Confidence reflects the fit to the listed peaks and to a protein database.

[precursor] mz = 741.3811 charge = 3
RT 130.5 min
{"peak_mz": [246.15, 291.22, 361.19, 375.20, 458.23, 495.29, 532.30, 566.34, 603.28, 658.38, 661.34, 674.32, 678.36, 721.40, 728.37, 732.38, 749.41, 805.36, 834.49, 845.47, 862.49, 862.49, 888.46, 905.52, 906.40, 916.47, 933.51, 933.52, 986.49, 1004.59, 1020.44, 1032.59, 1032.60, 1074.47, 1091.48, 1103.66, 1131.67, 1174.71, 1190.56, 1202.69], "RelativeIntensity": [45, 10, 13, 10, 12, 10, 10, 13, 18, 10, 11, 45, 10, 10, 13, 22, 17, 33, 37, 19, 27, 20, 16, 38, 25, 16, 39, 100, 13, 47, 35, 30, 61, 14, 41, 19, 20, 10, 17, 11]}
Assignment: [iTRAQ4plex]-TFREALAVVANTMAQNDAR
ID confidence: 0.99
Mods: an iTRAQ 4-plex tag on the N-terminus; Calculated monoisotopic mass: 2221.1395 Da; Precursor mass error: -8.1 ppm; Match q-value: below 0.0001; Protein: Beta sliding clamp (DN052_12735, A0A2W1KDE2); Position in protein: 133-151; Taxon: Acidithiobacillus ferrooxidans; Precursor neutral mass: 2221.121 Da; Stretches of unproven order: F2-E4, Q15-N16, D17-R19
What each peak is: 246.15: b(1), 361.19: y(3), 375.20: b(5)++, 532.30: b(3)-NH3, 566.34: b(9)++, 603.28: y(5), 661.34: b(4)-NH3, 674.32: y(6), 678.36: b(4), 721.40: a(5), 728.37: y(14)-H2O++, 732.38: b(5)-NH3, 749.41: b(5), 805.36: y(7), 834.49: a(6), 845.47: b(6)-NH3, 862.49: b(6), 906.40: y(8), 933.52: b(7), 1004.59: a(8), 1020.44: y(9), 1032.60: b(8), 1074.47: y(10)-NH3, 1091.48: y(10), 1103.66: a(9), 1131.67: b(9), 1174.71: a(10), 1190.56: y(11), 1202.69: b(10)

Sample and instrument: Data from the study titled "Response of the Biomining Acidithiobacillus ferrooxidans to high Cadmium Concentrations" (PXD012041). The sample material stems from Acidithiobacillus ferrooxidans ATCC 53993. Sample details: strain: ATCC 53993; material: cells; itraq mix: control (114), adapted to 100 mM CdSO4 (115), 60 min shock in 75 mM CdSO4 (116). The proteins underwent trypsin digestion. Source instrument: TripleTOF 5600.